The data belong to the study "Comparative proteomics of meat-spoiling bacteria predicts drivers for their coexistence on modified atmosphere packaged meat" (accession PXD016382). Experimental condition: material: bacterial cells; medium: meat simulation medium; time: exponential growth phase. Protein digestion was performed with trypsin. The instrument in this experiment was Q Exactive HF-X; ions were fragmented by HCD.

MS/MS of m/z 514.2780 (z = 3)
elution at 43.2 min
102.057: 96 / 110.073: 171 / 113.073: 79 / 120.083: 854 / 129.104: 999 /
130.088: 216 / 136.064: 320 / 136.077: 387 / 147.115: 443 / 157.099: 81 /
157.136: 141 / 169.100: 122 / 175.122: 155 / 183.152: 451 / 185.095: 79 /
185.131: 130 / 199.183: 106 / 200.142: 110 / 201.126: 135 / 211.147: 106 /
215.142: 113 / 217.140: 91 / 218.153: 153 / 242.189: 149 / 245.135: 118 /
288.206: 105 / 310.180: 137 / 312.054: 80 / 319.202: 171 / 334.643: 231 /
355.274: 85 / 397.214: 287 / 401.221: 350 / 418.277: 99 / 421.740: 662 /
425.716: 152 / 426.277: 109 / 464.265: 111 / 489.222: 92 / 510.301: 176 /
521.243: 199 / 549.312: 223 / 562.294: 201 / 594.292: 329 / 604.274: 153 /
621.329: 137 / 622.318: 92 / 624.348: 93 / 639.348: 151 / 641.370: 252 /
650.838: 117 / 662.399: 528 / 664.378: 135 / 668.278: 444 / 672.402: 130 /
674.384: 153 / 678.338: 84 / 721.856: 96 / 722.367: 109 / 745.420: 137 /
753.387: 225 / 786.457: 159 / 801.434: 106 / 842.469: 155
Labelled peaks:
| m/z | ion |
|---|---|
| 147.115 | y1 |
| 310.180 | y2 |
| 397.214 | y3 |
| 510.301 | y4 |
| 639.348 | y5 |
| 753.387 | y6 |
| 157.099 | b3 2+ |
| 426.277 | b4 |
| 641.370 | b6 |
| 129.104 | y1-H2O |
| 130.088 | y1-NH3 |
| 621.329 | y5-H2O |
| 622.318 | y5-NH3 |
| 624.348 | b6-NH3 |
| 102.057 | imm E |
| 120.083 | imm F |
| 136.077 | imm Y |
Likeliest peptide: KPSITNFNELSYK
ID confidence: 0.99
Modifications: none
Intensity explained: 36%
Backbone bonds with an ion: 9 of 12
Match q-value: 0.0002
Source protein: Undecaprenyl-diphosphatase (uppP, A0AAW9JXG2)
Residues: 141-153
Measured neutral mass: 1539.812 Da